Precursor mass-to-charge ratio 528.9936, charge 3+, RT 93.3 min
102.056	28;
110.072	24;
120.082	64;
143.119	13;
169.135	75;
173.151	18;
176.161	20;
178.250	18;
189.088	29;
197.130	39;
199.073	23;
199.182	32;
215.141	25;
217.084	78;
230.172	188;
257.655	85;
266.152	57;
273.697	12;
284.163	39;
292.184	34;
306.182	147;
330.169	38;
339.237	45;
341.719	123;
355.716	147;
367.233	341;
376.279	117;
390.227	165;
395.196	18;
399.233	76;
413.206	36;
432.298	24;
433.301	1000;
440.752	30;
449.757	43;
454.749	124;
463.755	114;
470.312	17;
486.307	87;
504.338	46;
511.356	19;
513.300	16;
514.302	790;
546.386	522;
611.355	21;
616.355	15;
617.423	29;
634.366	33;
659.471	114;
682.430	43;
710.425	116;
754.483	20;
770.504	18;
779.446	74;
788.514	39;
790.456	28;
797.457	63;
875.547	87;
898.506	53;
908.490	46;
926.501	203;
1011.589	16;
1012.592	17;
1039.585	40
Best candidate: [+229.1629]-HFPVSELLGK[+229.1629], probability 99%
Monoisotopic mass: 1583.9441 Da; From protein: Methylated-DNA--protein-cysteine methyltransferase (Dhaf_1333, B8G271); Protein positions: 207-216; Observed mass: 1583.959 Da; Cleavage: one end was not made by the enzyme; Residues whose order the peaks leave open: none
Fragment matches: [(102.056, "Imm-E"), (110.072, "Imm-H"), (120.082, "Imm-F"), (169.135, "int. PV-28"), (189.088, "int. SE-28"), (197.130, "int. PV"), (199.073, "int. SE-18"), (217.084, "int. SE"), (230.172, "cleaved tag"), (257.655, "b2^2"), (266.152, "int. PVS-18"), (273.697, "y3^2"), (284.163, "int. PVS"), (306.182, "b3^2"), (330.169, "int. SEL"), (339.237, "a1"), (355.716, "b4^2"), (367.233, "b1"), (376.279, "y1"), (390.227, "b5-18^2"), (399.233, "b5^2"), (413.206, "int. PVSE"), (433.301, "y2"), (454.749, "b6-18^2"), (463.755, "b6^2"), (486.307, "a2"), (514.302, "b2"), (546.386, "y3"), (611.355, "b3"), (659.471, "y4"), (682.430, "a4"), (710.425, "b4"), (770.504, "y5-18"), (779.446, "b5-18"), (788.514, "y5"), (797.457, "b5"), (875.547, "y6"), (898.506, "a6"), (908.490, "b6-18"), (926.501, "b6"), (1011.589, "a7"), (1012.592, "a7 iso1"), (1039.585, "b7")]

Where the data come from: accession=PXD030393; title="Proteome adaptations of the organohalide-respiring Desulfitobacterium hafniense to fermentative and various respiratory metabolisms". The sample was prepared from Desulfitobacterium hafniense DCB-2. Conditions of this sample: strain: DCB-2; material: cells; extract: OFF-Gel peptide fraction; fraction: 09. The protease here was trypsin. Acquisition: HCD on Orbitrap Fusion Lumos.